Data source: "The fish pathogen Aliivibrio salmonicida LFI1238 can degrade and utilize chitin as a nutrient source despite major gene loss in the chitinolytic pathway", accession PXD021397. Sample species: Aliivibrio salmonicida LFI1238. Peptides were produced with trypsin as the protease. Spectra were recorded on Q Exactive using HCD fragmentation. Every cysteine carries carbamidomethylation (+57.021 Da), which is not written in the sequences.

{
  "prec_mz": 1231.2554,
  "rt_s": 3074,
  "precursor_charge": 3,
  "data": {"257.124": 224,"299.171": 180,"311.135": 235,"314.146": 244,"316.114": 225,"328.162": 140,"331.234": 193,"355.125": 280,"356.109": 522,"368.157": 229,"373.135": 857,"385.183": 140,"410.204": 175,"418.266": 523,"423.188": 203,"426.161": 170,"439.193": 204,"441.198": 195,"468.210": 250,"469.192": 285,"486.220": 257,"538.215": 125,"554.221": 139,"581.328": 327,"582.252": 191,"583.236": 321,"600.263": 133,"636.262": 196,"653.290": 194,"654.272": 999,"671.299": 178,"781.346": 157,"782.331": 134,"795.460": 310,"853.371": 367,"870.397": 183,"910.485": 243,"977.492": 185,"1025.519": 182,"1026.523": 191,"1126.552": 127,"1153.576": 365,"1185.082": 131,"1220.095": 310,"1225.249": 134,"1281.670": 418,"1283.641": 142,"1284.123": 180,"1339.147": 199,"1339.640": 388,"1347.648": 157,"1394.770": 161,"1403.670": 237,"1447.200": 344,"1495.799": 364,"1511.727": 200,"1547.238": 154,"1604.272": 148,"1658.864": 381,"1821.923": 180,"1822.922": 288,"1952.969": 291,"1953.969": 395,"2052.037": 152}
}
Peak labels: y3 (331.234); y4 (418.266); y5 (581.328); y7 (795.460); y8 (910.485); y9 (1025.519); y10 (1153.576); y11 (1281.670); y13 (1495.799); y14 (1658.864); y15 (1821.923); y16 (1952.969); y17 (2052.037); y17 2+ (1026.523); y19 2+ (1126.552); y23 2+ (1347.648); y25 2+ (1447.200); b3 (373.135); b4 (486.220); b5 (600.263); b6 (671.299); b8 (870.397); y23-NH3 2+ (1339.147); b3-H2O (355.125); b3-NH3 (356.109); b4-H2O (468.210); b4-NH3 (469.192); b5-H2O (582.252); b5-NH3 (583.236); b6-H2O (653.290); b6-NH3 (654.272); b7-H2O (781.346); b7-NH3 (782.331); b8-NH3 (853.371); precursor-H2O 3+ (1225.249); int(QQ) (257.124); int(LNA) (299.171); int(NAQ) (314.146); int(ADE) (316.114); int(QAQ) (328.162); int(QQQ) (385.183); y23-NH3 2+ M+1 (1339.640); y15 M+1 (1822.922); y16 M+1 (1953.969)
Interpretation: QDELNAQAQQQADEAVMYYTLKQDDTLYSIAK
Est. probability: 99%
Chemical formula: C159H247N41O58S; Monoisotopic mass: 3690.7359 Da; Bonds covered: 21 of 31; Organism: Aliivibrio salmonicida; Residues whose order the peaks leave open: Q1-E3, Q10-D13, E14-A15, T20-L21, T26-L27, I30-K32